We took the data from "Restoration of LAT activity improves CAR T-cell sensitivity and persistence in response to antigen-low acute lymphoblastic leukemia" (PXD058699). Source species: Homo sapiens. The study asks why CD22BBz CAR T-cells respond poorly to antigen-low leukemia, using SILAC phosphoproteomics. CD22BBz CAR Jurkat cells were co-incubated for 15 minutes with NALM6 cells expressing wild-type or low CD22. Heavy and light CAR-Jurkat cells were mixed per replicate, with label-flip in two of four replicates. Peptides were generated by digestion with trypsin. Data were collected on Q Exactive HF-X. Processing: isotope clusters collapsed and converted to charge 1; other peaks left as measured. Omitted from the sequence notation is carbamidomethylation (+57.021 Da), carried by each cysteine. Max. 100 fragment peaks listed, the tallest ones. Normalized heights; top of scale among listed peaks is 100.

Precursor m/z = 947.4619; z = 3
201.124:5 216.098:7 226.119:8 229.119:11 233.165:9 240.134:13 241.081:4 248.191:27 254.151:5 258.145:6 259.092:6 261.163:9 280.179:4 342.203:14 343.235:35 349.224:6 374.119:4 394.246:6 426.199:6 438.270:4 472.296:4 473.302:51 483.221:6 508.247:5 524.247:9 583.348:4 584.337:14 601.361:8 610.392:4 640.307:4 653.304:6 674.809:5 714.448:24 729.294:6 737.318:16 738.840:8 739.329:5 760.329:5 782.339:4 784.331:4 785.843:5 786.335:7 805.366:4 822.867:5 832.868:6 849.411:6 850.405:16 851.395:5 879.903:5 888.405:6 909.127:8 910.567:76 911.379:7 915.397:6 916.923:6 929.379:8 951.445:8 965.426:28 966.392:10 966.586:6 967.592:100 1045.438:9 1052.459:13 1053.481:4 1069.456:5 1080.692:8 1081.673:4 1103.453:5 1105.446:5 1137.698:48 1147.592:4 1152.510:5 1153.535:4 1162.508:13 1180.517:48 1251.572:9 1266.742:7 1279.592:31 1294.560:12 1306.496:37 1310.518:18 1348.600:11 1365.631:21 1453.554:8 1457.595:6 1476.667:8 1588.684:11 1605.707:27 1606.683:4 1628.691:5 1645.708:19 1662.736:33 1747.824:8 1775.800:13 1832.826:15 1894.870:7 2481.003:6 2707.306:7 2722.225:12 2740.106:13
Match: TR[Label:13C(6)]EDNDLDSQVS[Phospho]QEGLGPVLQPQPK[Label:2H(4)]
Confidence: confident
Alternative assignments: nothing close
Mods: a heavy SILAC label on R2, phosphorylation on S12 and a SILAC label on K25; Error: +0.2 ppm; Intensity explained: 58%; Bond coverage: 16 of 24; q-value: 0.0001; Protein match: HCLS1-associated protein X-1 (HAX1, O00165); Taxon: Homo sapiens; Measured neutral mass: 2839.364 Da
Fragment annotation: 201.12 internal DL-CO | 216.10 internal SQ | 226.12 internal QP | 229.12 internal DL | 248.19 y2 | 254.15 internal GPV | 438.27 internal PVLQ | 473.30 y4 | 483.22 b8++ | 508.25 b4 | 584.34 y5-NH3 | 601.36 y5 | 640.31 b11++ | 674.81 b12-H3PO4++ | 714.45 y6 | 737.32 b6 | 738.84 b13-H3PO4++ | 850.41 b7 | 888.41 b16-H3PO4++ | 910.57 y8 | 916.92 b17-H3PO4++ | 965.43 b8 | 967.59 y9 | 1052.46 b9 | 1080.69 y10 | 1137.70 y11 | 1162.51 b10-H2O | 1180.52 b10 | 1266.74 y12 | 1279.59 b11 | 1348.60 b12-H3PO4 | 1476.67 b13-H3PO4 | 1605.71 b14-H3PO4 | 1662.74 b15-H3PO4 | 1775.80 b16-H3PO4 | 1832.83 b17-H3PO4